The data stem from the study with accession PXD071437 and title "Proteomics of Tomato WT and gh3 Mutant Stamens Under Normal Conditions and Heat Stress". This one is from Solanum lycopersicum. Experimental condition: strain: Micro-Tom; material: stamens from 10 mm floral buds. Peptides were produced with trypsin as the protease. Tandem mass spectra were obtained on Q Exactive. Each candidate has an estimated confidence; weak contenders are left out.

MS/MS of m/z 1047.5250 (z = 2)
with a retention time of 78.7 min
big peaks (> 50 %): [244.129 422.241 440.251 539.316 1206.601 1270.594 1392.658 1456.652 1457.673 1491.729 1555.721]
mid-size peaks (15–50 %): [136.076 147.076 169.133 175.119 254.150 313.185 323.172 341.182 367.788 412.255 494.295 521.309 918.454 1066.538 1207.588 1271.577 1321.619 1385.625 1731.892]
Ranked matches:
#1 VSGPVVVADGM(ox)GGAAMYELVR (confidence 85%)
Modified residues: oxidation on M11
Precursor error: +3.3 ppm
Intensity explained: 80%
Backbone bonds with an ion: 9 of 20
Observed mass: 2093.035 Da
Stretches of unproven order: V1-G3, G10-M11, G12-V20
Peak assignments: b3+ at 244.129, y15-CH4SO+ at 1491.729, b5+ at 440.251, y14-CH4SO+ at 1392.658, y12-CH4SO+ at 1206.601, y15+ at 1555.721, b6+ at 539.316, y14+ at 1456.652, y12+ at 1270.594, b5-H2O+ at 422.241, b4+ at 341.182, y10+ at 1066.538, y13-CH4SO+ at 1321.619, y13+ at 1385.625, b6-H2O+ at 521.309, y1+ at 175.119, a5+ at 412.255, a4+ at 313.185, b4-H2O+ at 323.172, imm(Y) at 136.076, int GPV at 254.150